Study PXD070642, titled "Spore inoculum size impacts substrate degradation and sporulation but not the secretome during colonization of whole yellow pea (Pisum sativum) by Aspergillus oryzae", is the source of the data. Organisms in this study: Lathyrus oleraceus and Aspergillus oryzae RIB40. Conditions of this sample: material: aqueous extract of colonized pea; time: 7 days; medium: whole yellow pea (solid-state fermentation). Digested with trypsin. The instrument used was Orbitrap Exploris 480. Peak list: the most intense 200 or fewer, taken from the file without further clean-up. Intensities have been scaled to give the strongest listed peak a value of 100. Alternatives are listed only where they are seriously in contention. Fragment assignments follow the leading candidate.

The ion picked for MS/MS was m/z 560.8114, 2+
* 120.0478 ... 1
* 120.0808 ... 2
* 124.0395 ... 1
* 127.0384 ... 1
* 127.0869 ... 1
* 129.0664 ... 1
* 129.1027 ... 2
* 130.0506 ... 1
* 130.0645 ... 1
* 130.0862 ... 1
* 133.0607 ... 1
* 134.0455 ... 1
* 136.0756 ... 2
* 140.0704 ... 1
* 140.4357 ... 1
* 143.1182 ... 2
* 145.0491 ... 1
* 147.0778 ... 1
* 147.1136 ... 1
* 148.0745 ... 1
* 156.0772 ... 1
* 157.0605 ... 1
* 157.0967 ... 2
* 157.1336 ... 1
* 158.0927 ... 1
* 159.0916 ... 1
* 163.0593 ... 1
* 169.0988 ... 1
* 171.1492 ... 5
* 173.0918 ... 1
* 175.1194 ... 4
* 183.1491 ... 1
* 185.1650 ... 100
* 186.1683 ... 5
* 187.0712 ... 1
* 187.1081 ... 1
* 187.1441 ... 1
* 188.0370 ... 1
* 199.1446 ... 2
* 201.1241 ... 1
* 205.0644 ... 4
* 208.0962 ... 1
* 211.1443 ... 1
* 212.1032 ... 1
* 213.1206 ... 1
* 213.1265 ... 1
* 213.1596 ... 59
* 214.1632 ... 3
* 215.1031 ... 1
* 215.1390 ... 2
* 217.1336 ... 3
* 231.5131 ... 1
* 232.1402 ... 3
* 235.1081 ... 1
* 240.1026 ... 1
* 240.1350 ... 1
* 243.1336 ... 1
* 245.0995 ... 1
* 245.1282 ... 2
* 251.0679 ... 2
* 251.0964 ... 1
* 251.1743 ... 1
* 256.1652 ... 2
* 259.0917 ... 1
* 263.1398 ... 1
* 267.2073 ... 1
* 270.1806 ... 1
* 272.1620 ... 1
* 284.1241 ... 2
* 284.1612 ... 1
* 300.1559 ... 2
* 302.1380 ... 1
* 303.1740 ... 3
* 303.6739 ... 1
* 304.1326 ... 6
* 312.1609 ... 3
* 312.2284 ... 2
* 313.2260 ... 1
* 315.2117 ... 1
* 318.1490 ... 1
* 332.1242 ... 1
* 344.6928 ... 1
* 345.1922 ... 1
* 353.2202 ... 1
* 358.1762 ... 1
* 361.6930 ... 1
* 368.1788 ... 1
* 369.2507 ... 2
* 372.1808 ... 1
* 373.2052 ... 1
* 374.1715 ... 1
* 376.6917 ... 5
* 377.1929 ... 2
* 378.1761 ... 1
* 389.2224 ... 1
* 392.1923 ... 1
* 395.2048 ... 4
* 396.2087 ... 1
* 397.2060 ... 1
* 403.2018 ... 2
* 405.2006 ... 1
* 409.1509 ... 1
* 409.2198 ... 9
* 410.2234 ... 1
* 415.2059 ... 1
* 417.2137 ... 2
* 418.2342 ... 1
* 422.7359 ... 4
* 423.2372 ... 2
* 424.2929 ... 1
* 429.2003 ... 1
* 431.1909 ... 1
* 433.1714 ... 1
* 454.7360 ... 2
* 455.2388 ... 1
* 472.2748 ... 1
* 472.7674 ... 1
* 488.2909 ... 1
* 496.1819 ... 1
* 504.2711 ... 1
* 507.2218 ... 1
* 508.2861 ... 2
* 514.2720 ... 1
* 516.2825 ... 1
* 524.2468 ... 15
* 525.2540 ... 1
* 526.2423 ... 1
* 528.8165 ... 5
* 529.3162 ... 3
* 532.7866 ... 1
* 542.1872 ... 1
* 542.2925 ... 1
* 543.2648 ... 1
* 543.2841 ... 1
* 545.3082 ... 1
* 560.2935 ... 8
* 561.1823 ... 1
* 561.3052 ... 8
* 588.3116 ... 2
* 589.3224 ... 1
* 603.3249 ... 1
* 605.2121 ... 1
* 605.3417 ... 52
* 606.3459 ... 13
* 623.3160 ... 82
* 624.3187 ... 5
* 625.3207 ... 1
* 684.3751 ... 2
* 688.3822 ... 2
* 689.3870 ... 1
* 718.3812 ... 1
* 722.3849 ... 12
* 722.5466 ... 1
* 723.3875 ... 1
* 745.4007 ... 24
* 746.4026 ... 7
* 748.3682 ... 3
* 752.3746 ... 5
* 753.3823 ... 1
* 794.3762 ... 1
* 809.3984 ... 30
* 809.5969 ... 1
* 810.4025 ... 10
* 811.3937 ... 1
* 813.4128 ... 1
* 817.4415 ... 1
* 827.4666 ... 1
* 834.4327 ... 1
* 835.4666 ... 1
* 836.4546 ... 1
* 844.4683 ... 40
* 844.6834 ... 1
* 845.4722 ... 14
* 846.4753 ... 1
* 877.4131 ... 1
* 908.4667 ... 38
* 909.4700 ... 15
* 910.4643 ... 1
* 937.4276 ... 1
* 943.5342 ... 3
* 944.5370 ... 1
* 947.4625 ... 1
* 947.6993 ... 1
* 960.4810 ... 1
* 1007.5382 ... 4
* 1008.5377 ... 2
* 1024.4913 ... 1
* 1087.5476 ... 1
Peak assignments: {"175.1194": "y1", "232.1402": "y2", "395.2048": "y3", "508.2861": "y4", "605.3417": "y5", "303.1740": "y5^2+", "752.3746": "y6", "376.6917": "y6^2+", "809.3984": "y7", "405.2006": "y7^2+", "908.4667": "y8", "454.7360": "y8^2+", "1007.5382": "y9", "504.2711": "y9^2+", "213.1596": "b2", "312.2284": "b3", "369.2507": "b4", "516.2825": "b5", "158.0927": "y1-NH3", "377.1929": "y3-H2O", "378.1761": "y3-NH3", "588.3116": "y5-NH3", "688.3822": "y6-CH4SO", "344.6928": "y6-CH4SO^2+", "368.1788": "y6-NH3^2+", "745.4007": "y7-CH4SO", "373.2052": "y7-CH4SO^2+", "844.4683": "y8-CH4SO", "422.7359": "y8-CH4SO^2+", "943.5342": "y9-CH4SO", "472.2748": "y9-CH4SO^2+", "185.1650": "a2", "488.2909": "a5", "528.8165": "precursor-CH4SO^2+", "129.1027": "VG-CO internal", "157.0967": "VG internal", "171.1492": "VV-CO internal", "183.1491": "PI-CO internal", "199.1446": "VV internal", "205.0644": "GM[Oxidation] internal", "211.1443": "PI internal", "256.1652": "VVG internal", "304.1326": "VGM[Oxidation] internal", "403.2018": "VVGM[Oxidation] internal", "136.0756": "immonium Y", "186.1683": "a2 M+1", "214.1632": "b2 M+1", "303.6739": "y5^2+ M+1", "345.1922": "y6-CH4SO^2+ M+1", "396.2087": "y3 M+1", "423.2372": "y8-CH4SO^2+ M+1", "455.2388": "y8^2+ M+1", "529.3162": "precursor-CH4SO^2+ M+1", "606.3459": "y5 M+1", "689.3870": "y6-CH4SO M+1", "746.4026": "y7-CH4SO M+1", "753.3823": "y6 M+1", "810.4025": "y7 M+1", "845.4722": "y8-CH4SO M+1", "846.4753": "y8-CH4SO M+2", "909.4700": "y8 M+1", "944.5370": "y9-CH4SO M+1", "1008.5377": "y9 M+1"}
First choice: IVVGM[Oxidation]PIYGR
Certainty: secure, 99%
Monoisotopic mass: 1119.6111 Da
Source protein: chitinase (AO090003000680, Q2UKT7)
Neutral mass: 1119.608 Da